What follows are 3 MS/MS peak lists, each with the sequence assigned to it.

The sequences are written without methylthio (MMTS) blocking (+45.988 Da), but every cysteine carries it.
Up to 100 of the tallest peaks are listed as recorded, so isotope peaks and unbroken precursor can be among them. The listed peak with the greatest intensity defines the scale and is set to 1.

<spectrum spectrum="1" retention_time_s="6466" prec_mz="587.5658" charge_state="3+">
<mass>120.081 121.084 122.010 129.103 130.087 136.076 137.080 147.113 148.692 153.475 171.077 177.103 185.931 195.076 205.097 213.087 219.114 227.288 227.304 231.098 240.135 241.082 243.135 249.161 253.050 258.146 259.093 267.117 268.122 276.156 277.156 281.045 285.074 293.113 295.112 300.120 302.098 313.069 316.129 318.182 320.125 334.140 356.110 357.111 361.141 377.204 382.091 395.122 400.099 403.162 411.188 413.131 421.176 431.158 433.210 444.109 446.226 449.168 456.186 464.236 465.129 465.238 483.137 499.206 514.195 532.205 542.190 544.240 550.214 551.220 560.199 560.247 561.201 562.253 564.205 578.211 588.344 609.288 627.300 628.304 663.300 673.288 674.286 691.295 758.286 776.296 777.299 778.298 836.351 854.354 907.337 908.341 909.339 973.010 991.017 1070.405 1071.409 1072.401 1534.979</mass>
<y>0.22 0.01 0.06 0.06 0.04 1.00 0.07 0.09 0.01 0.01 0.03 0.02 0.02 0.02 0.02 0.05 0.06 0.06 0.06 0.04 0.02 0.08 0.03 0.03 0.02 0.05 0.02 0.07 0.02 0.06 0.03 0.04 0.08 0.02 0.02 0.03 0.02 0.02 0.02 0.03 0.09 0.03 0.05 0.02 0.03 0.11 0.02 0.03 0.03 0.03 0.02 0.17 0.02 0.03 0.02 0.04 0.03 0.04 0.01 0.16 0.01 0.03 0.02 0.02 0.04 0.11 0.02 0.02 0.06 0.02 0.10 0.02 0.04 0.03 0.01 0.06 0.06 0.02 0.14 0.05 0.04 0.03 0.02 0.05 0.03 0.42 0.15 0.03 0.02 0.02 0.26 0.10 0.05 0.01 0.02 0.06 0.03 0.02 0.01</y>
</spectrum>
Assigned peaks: F immonium 120.081, F immonium M+1 121.084, y1-H2O 129.103, y1-NH3 130.087, Y immonium 136.076, Y immonium M+1 137.080, y1 147.113, int(GF-CO) 177.103, int(GF) 205.097, a2 231.098, b2-H2O 241.082, int(LY-CO) 249.161, int(MC-CO) 253.050, y2-H2O 258.146, b2 259.093, int(YM-CO) 267.117, int(YM-CO) M+1 268.122, y2 276.156, int(LY) 277.156, int(MC) 281.045, int(CY-CO) 285.074, int(YM) 295.112, int(EDG) 302.098, int(CY) 313.069, int(GFL) 318.182, int(DGF) 320.125, b3-H2O 356.110, b3-H2O M+1 357.111, y3 377.204, int(CYS-H2O) 382.091, int(CYS) 400.099, b4-H2O 413.131, int(DGFL) 433.210, int(YMC) 444.109, y4-H2O 446.226, int(EDGF) 449.168, y4 464.236, y4 M+1 465.238, a5 550.214, a5 M+1 551.220, b5-H2O 560.199, b5-H2O M+1 561.201, b5 578.211, y5-H2O 609.288, y5 627.300, y5 M+1 628.304, a6 663.300, b6-H2O 673.288, b6-H2O M+1 674.286, b6 691.295, y6-H2O 758.286, y6 776.296, y6 M+1 777.299, y6 M+2 778.298, b7-H2O 836.351, b7 854.354, y7 907.337, y7 M+1 908.341, y7 M+2 909.339, y8 1070.405, y8 M+1 1071.409
Candidates:
1. EEDGFLYMCYSTEK, near certain, 99%
PTMs: only the fixed ones

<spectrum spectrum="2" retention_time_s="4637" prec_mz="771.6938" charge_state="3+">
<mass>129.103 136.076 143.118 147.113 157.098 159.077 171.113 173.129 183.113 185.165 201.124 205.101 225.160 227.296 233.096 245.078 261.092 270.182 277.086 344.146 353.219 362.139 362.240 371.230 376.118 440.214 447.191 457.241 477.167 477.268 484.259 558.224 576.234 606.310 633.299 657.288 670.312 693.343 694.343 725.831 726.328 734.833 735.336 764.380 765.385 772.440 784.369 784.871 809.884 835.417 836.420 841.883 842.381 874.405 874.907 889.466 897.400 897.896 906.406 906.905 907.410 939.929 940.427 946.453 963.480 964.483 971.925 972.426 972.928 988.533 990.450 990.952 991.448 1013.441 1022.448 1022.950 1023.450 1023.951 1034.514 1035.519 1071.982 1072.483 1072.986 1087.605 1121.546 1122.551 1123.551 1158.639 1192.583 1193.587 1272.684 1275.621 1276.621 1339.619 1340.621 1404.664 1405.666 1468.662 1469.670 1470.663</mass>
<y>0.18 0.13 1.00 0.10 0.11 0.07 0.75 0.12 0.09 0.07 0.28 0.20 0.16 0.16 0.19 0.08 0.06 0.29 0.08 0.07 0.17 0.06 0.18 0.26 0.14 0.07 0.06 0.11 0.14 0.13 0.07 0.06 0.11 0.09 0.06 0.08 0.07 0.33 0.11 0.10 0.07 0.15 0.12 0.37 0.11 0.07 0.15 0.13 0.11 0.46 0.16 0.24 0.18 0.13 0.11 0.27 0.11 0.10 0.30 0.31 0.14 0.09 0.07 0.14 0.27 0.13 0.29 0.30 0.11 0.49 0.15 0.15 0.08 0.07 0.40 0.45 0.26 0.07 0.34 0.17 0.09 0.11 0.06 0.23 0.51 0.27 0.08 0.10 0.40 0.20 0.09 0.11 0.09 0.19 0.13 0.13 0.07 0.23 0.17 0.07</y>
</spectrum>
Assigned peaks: y1-H2O 129.103, a2 143.118, y1 147.113, int(AS) 159.077, b2 171.113, int(VT-CO) 173.129, int(VT-H2O) 183.113, int(VT) 201.124, int(TM-CO) 205.101, int(TM) 233.096, int(ED) 245.078, int(ME) 261.092, b3 270.182, int(EM(ox)) 277.086, int(EDV) 344.146, b4-H2O 353.219, int(TME) 362.139, y3 362.240, b4 371.230, int(MED) 376.118, int(VEM(ox)A) 447.191, int(TMED) 477.167, y4 477.268, b5-H2O 484.259, y5 606.310, y13++ 670.312, y6 693.343, y6 M+1 694.343, y14-H2O++ 725.831, y14-H2O++ M+1 726.328, y14++ 734.833, y14++ M+1 735.336, y7 764.380, y7 M+1 765.385, y15++ 784.369, y15++ M+1 784.871, y16-CH4SO++ 809.884, y8 835.417, y8 M+1 836.420, y16++ 841.883, y16++ M+1 842.381, y17-CH4SO++ 874.405, y17-CH4SO++ M+1 874.907, y17-H2O++ 897.400, y17-H2O++ M+1 897.896, y17++ 906.406, y17++ M+1 906.905, y17++ M+2 907.410, y18-CH4SO++ 939.929, y18-CH4SO++ M+1 940.427, y9-NH3 946.453, y9 963.480, y9 M+1 964.483, y18++ 971.925, y18++ M+1 972.426, y18++ M+2 972.928, y19-CH4SO++ 990.450, y19-CH4SO++ M+1 990.952, y19-CH4SO++ M+2 991.448, y19-H2O++ 1013.441, y19++ 1022.448, y19++ M+1 1022.950, y19++ M+2 1023.450, y19++ M+3 1023.951, y10 1034.514, y10 M+1 1035.519, y20++ 1071.982, y20++ M+1 1072.483, y20++ M+2 1072.986, y11 1121.546, y11 M+1 1122.551, y11 M+2 1123.551, y12 1192.583, y12 M+1 1193.587, y13-CH4SO 1275.621, y13-CH4SO M+1 1276.621, y13 1339.619, y13 M+1 1340.621, y14-CH4SO 1404.664, y14-CH4SO M+1 1405.666, y14 1468.662, y14 M+1 1469.670, y14 M+2 1470.663
Candidates:
1. GLVTMEDVEM(ox)ASAQAASEDSKK, near certain, 99%
PTMs: oxidation on M10

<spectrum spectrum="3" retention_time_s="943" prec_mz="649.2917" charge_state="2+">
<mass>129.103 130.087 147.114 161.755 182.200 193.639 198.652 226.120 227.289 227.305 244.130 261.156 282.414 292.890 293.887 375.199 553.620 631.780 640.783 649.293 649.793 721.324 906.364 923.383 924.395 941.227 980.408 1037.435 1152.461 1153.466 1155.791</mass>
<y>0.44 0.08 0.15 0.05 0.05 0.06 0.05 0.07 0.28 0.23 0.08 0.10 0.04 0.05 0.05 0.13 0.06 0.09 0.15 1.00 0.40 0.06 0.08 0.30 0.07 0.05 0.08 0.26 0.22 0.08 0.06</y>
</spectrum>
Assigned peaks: y1-H2O 129.103, y1-NH3 130.087, y1 147.114, y2-NH3 244.130, y2 261.156, y4 375.199, precursor-NH3++ 640.783, precursor++ 649.293, precursor++ M+1 649.793, b6 721.324, b8-NH3 906.364, b8 923.383, b8 M+1 924.395, b9 980.408, b10 1037.435
Candidates:
1. RYEQGSSDGGNK, very likely, 90%
PTMs: none

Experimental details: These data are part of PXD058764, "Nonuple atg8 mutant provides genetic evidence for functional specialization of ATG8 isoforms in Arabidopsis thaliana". Sample source (organism): Arabidopsis thaliana. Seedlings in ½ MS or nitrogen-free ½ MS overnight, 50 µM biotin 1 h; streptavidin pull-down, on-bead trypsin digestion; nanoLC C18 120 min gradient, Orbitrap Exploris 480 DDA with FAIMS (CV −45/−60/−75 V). The sample: strain: Col-0; material: seedlings, 7-day-old; extract: streptavidin pull-down of biotinylated proteins, on-bead trypsin digest. The sample was digested using trypsin. MS instrument: Orbitrap Exploris 480 | fragmentation: HCD.